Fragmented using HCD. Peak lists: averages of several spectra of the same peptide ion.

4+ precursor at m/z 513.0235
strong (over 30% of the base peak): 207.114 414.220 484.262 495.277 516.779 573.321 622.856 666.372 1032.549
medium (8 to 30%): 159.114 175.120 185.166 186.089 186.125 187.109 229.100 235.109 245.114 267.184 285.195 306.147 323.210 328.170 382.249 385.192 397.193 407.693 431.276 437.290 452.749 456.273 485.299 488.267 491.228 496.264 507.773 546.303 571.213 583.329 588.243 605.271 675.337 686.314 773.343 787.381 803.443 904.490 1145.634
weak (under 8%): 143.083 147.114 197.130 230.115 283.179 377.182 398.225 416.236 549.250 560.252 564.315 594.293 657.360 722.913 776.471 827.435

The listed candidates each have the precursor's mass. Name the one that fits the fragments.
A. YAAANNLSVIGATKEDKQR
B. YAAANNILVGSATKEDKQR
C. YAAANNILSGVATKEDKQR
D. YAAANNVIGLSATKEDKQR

YAAANNLSVIGATKEDKQR, option A. Number of matched b and y ions: 18 for A, 16 for B, 16 for C and 15 for D.

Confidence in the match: 0.99
Peak annotations: y1+ (175.120); y3+ (431.276); y4+ (546.303); y6+ (803.443); y7+ (904.490); y7++ (452.749); y8++ (488.267); y9+ (1032.549); y9++ (516.779); y10++ (573.321); y11++ (622.856); y12++ (666.372); y13++ (722.913); b2+ (235.109); b3+ (306.147); b4+ (377.182); b5+ (491.228); b6+ (605.271); y9-H2O++ (507.773); y10-H2O++ (564.315); y12-H2O++ (657.360); b6-NH3+ (588.243); b8-H2O+ (787.381); a2+ (207.114); internal AA (143.083); internal SV-CO (159.114); internal AN (186.089); internal SV (187.109); internal GAT (230.115)